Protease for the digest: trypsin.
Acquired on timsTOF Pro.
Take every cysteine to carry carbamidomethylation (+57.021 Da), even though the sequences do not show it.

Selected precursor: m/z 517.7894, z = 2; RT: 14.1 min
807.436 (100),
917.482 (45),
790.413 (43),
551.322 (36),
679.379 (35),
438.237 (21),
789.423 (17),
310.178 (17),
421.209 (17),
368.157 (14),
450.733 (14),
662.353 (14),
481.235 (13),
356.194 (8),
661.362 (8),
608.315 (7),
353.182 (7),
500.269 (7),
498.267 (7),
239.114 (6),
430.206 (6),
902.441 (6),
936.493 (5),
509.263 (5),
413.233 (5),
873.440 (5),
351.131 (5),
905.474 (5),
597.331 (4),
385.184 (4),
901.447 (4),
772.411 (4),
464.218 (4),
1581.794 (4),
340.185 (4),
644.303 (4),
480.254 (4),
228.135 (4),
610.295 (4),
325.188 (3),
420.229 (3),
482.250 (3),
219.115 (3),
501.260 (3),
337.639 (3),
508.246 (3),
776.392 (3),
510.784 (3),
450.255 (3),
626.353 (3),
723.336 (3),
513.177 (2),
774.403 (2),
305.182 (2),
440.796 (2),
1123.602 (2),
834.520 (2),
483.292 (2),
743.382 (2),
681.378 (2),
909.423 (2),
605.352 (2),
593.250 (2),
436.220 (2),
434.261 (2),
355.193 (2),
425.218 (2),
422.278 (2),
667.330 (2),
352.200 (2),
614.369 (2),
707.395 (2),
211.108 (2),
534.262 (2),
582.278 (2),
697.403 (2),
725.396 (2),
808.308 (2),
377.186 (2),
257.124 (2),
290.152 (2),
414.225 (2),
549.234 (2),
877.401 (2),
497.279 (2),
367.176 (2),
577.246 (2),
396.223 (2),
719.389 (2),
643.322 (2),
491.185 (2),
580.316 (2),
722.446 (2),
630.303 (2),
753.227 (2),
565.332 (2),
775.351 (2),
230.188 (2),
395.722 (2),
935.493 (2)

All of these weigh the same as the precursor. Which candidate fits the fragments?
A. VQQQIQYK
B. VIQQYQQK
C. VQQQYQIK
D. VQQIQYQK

The answer is VQQQIQYK, option A.

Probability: 99%
Peak annotations:
mz,ion
807.436,y6
790.413,y6-NH3
551.322,y4
679.379,y5
438.237,y3
310.178,y2
421.209,y3-NH3
662.353,y5-NH3
356.194,b3
498.267,QQQI internal
597.331,b5
385.184,QQQ internal
228.135,b2
707.395,b6-H2O
211.108,b2-NH3
697.403,a6
725.396,b6
257.124,QQ internal
580.316,b5-NH3
935.493,y7